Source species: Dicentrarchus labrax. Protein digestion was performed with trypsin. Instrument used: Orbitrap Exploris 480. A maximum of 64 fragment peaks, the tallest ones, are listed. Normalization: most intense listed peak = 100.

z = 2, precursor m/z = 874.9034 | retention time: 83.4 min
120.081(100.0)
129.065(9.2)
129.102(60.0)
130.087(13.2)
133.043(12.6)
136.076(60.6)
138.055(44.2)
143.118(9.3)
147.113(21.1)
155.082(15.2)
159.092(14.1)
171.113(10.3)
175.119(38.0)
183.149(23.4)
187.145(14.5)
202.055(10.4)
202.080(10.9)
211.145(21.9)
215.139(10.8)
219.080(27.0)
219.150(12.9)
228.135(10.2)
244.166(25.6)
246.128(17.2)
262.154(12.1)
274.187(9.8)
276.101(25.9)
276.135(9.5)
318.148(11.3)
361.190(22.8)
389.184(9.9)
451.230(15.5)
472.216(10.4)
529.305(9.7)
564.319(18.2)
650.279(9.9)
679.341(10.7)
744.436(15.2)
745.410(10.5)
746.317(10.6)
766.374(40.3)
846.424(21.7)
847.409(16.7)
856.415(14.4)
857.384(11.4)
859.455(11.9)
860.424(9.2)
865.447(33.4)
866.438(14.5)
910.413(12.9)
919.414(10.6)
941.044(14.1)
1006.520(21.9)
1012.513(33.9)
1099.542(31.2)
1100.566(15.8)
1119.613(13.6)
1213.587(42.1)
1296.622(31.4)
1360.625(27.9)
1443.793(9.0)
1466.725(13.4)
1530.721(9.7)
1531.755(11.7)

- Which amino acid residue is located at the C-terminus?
  R (arginine).

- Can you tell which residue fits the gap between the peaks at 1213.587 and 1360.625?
  It works out to 147.038, which fits methionine (M) with oxidation (residue mass 147.035).

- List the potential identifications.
  1) AM(ox)GIM(ox)NSFVSDIFER [confident, 99%]

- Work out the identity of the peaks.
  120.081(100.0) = imm F
129.065(9.2) = unknown
129.102(60.0) = unknown
130.087(13.2) = unknown
133.043(12.6) = unknown
136.076(60.6) = unknown
138.055(44.2) = unknown
143.118(9.3) = unknown
147.113(21.1) = unknown
155.082(15.2) = b2-CH4SO
159.092(14.1) = unknown
171.113(10.3) = unknown
175.119(38.0) = y1
183.149(23.4) = unknown
187.145(14.5) = unknown
202.055(10.4) = unknown
202.080(10.9) = unknown
211.145(21.9) = unknown
215.139(10.8) = unknown
219.080(27.0) = b2
219.150(12.9) = unknown
228.135(10.2) = unknown
244.166(25.6) = unknown
246.128(17.2) = unknown
262.154(12.1) = unknown
274.187(9.8) = unknown
276.101(25.9) = b3
276.135(9.5) = unknown
318.148(11.3) = int(M(ox)GI)
361.190(22.8) = a4
389.184(9.9) = b4
451.230(15.5) = y3
472.216(10.4) = unknown
529.305(9.7) = unknown
564.319(18.2) = y4
650.279(9.9) = unknown
679.341(10.7) = y5
744.436(15.2) = unknown
745.410(10.5) = unknown
746.317(10.6) = unknown
766.374(40.3) = y6
846.424(21.7) = unknown
847.409(16.7) = unknown
856.415(14.4) = unknown
857.384(11.4) = unknown
859.455(11.9) = unknown
860.424(9.2) = unknown
865.447(33.4) = y7
866.438(14.5) = unknown
910.413(12.9) = unknown
919.414(10.6) = unknown
941.044(14.1) = unknown
1006.520(21.9) = unknown
1012.513(33.9) = y8
1099.542(31.2) = y9
1100.566(15.8) = unknown
1119.613(13.6) = unknown
1213.587(42.1) = y10
1296.622(31.4) = y11-CH4SO
1360.625(27.9) = y11
1443.793(9.0) = unknown
1466.725(13.4) = y13-CH4SO
1530.721(9.7) = y13
1531.755(11.7) = unknown

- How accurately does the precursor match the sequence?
  The calculated m/z comes out at 874.9027, for an error of +0.7 ppm.

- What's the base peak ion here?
  At m/z 120.081 the ion is imm F, which denotes the immonium ion of phenylalanine.

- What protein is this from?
  Histone H2B (A0A8P4KEV0), residues 189 to 203 (other genes whose proteins hold it: 10).

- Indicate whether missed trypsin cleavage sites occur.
  No missed cleavages.